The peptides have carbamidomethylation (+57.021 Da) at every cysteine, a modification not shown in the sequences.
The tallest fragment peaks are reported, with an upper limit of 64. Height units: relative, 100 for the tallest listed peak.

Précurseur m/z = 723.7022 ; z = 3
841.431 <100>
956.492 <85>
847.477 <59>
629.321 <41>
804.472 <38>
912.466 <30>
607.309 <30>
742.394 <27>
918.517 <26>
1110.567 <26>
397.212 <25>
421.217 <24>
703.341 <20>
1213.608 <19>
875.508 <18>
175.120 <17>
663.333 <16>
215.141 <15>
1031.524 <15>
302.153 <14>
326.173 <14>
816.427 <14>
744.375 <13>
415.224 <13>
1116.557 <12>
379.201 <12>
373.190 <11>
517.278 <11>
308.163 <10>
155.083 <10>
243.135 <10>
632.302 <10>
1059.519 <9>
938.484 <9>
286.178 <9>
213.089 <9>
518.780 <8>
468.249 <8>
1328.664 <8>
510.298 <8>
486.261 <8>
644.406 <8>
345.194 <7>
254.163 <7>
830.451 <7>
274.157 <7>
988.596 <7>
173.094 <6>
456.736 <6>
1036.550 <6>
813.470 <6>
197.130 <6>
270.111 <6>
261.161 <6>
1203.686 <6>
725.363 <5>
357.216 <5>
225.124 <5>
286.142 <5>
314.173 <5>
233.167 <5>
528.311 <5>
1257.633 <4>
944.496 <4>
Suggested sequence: RPYPDIVDPGFAPDYYKR (prob. 0.99)
Calculated monoisotopic mass: 2168.0691 Da | Observed mass: 2168.085 Da
Annotation: int. PG = 155.08; y1 = 175.12; int. PD = 213.09; b2 = 254.16; int. DPG = 270.11; int. PGF = 302.15; int. PDI = 326.17; int. PGFA = 373.19; y6^2 = 421.22; y7^2 = 456.74; y10^2 = 607.31; b11^2 = 629.32; b6-NH3 = 725.36; b6 = 742.39; y5 = 744.38; y6 = 841.43; y7 = 912.47; b8-H2O = 938.48; b8 = 956.49; b10 = 1110.57; y9 = 1116.56; y10 = 1213.61; b11 = 1257.63; b12 = 1328.66

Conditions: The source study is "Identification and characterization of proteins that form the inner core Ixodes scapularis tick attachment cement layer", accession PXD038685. Species listed for the study: Ixodes scapularis and Oryctolagus cuniculus. Sample details: extract: urea protein extract, trypsin digest. Protease for the digest: trypsin. The mass spectrometer used for acquisition was Q Exactive HF.